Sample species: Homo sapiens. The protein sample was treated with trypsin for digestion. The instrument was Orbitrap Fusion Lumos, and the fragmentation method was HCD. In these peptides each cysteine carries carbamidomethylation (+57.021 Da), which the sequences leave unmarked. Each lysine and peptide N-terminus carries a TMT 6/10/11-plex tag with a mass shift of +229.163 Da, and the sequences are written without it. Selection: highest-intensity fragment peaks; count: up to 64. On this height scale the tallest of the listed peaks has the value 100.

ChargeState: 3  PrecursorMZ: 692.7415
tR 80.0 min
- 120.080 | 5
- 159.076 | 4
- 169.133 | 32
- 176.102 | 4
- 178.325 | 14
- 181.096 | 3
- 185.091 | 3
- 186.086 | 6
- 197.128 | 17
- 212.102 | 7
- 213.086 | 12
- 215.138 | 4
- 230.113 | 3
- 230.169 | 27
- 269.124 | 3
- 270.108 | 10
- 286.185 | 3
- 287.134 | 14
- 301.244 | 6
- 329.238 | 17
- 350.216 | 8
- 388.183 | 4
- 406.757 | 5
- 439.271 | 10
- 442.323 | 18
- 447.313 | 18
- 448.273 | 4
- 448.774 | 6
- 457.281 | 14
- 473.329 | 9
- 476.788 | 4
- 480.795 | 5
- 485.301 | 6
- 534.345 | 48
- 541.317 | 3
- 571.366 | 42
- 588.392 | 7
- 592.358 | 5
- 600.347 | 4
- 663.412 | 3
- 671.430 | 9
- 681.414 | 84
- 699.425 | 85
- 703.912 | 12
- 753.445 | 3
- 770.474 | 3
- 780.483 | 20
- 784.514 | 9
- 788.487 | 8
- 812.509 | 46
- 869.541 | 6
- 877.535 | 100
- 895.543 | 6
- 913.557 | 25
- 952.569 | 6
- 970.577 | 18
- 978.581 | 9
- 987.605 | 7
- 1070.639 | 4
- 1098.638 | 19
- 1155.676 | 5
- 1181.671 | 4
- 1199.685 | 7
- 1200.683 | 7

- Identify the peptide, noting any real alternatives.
  VLEQLTGQTPVFSKA [0.99]

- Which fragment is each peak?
    877.535 y6
  699.425 b4
  681.414 y4
  534.345 y3
  812.509 b5
  571.366 b3
  169.133 internal PV-CO
  230.169 cleaved tag
  913.557 b6
  780.483 y5
  1098.638 b8
  442.323 b2
  970.577 b7
  447.313 y2
  197.128 internal PV
  329.238 b1
  287.134 internal TGQ
  439.271 y6++
  978.581 y7
  671.430 a4
  784.514 a5
  788.487 internal PVFSK
  212.102 internal QT-H2O
  1200.683 b9 M+1
  1199.685 b9
  301.244 a1
  186.086 internal GQ
  895.543 b6-H2O
  952.569 b7-H2O
  120.080 imm F
  480.795 y7-H2O++
  159.076 internal TG
  1181.671 b9-H2O
  1070.639 a8
  215.138 internal LT
  388.183 internal TGQT
  230.113 internal QT
  269.124 internal TGQ-H2O

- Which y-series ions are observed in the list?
  y2, y3, y4, y5, y6 and y7.

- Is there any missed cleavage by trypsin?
  Missed sites: 1, after K14.

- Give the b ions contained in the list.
  b1, b2, b3, b4, b5, b6, b7, b8 and b9.